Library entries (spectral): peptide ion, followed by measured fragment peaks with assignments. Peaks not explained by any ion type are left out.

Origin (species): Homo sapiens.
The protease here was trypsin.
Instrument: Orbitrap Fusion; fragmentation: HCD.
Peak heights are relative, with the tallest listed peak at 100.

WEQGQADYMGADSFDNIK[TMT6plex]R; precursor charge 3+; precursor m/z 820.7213
823.916|100 y12 2+ 13C
916.948|86 y14 2+ 13C
881.429|61 y13 2+ 13C
676.361|61 y10 2+
742.384|59 y11 2+ 13C
823.413|59 y12 2+
916.445|57 y14 2+
554.818|54 y7 2+
159.092|50 imm W
230.170|46 cleaved tag
741.883|40 y11 2+
380.255|40 y4 2+
175.119|39 y1
880.930|38 y13 2+
1065.004|36 y17-NH3 2+ 13C
136.076|35 imm Y
316.129|33 b2
1008.986|30 y16 2+
759.504|28 y4
1352.715|26 y10 13C
1351.719|24 y10
1108.634|24 y7
1064.508|23 y17-NH3 2+
980.976|19 y15 2+ 13C
314.146|19 int QGQ
288.135|16 a2
101.071|15 imm Q
980.475|11 y15 2+
1137.536|11 y18 2+
1482.761|10 y11
120.080|10 imm F
612.334|10 y8 2+
1223.654|10 y8
444.188|10 b3
501.209|10 b4
1129.029|9 y18-NH3 2+
647.851|8 y9 2+
Confidence: 99%

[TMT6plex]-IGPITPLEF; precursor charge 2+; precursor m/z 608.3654
711.460|100 b5
693.450|44 b5-H2O
610.412|41 b4
277.118|35 y2-H2O
183.149|33 int PI-CO
211.144|32 int PI
340.186|28 int PLE
921.598|21 b7
120.081|19 imm F
582.418|17 a4
166.086|17 y1
683.466|16 a5
400.276|15 b2
230.170|14 cleaved tag
343.254|13 b1
505.265|11 y4
893.603|10 a7
1050.642|8 b8
243.134|6 int LE
312.191|6 int PIT
295.128|6 y2
315.258|5 a1
102.055|4 imm E
441.234|3 int TPLE
497.328|3 b3
199.108|2 int TP
215.139|2 int IT
408.213|2 y3
487.253|2 y4-H2O
171.113|2 int TP-CO
294.180|1 int PIT-H2O
Confidence: 99%

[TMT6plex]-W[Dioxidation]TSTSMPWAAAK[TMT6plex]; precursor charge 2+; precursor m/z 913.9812
872.519|100 y6
230.170|77 cleaved tag
448.239|64 b1
955.440|59 b6
376.276|44 y1
1379.718|38 y11
824.400|37 b5
518.349|32 y3
904.975|29 prec-H2O 2+
447.312|27 y2
589.388|24 y4
927.445|19 a6
937.428|16 b6-H2O
1278.674|16 y10
737.370|16 b4
1090.591|14 y8
549.287|14 b2
1003.556|13 y7
1238.570|12 b8
1191.639|11 y9
806.390|11 b5-H2O
636.317|10 b3
1309.616|9 b9
1452.682|7 b11 13C
1451.676|7 b11
775.465|6 y5
719.356|6 b4-H2O
355.177|6 int PWA
284.139|5 int PW
1210.578|5 a8
256.144|4 int PW-CO
159.091|4 imm W
618.306|4 b3-H2O
497.251|3 int PWAAA
1052.498|3 b7
436.764|3 y6 2+
Confidence: 90%